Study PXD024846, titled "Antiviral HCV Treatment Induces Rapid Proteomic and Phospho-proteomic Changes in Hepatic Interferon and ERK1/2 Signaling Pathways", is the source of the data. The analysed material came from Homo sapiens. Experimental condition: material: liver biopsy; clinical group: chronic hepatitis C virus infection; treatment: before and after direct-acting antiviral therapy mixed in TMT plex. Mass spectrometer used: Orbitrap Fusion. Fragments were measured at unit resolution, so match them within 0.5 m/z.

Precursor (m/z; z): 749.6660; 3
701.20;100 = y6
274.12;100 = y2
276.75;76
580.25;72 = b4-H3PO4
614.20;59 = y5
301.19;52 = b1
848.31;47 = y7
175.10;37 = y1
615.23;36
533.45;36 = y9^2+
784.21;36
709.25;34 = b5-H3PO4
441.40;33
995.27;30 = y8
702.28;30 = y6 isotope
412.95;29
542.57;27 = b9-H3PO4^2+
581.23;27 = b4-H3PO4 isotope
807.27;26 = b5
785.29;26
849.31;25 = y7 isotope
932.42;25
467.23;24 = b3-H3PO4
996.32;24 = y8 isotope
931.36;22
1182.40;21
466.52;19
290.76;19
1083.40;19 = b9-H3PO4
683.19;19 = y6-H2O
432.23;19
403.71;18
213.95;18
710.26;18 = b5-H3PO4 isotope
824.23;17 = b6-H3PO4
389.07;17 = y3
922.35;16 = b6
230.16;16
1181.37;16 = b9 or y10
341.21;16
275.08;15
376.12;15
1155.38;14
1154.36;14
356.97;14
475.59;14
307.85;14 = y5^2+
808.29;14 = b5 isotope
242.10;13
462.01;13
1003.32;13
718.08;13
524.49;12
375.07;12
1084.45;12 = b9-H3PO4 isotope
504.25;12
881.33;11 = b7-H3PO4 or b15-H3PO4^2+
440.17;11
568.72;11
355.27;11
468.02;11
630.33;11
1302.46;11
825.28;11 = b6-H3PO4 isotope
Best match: (+229.16)-APS(+79.97)LEDGSDAFM(+15.99)SPQDVR, 99%
PTMs: a TMT 6/10/11-plex tag on the N-terminus, phosphorylation on S3 and oxidation on M12 | Elemental formula: C88[13C]4H145N23[15N]O37PS | Protein: Large neutral amino acids transporter small subunit 3 (SLC43A1, O75387) | Location: 265-282 | Taxon: Homo sapiens | Neutral mass: 2245.976 Da | Order not shown by the fragments: P2-E5, G7-D9, P14-Q15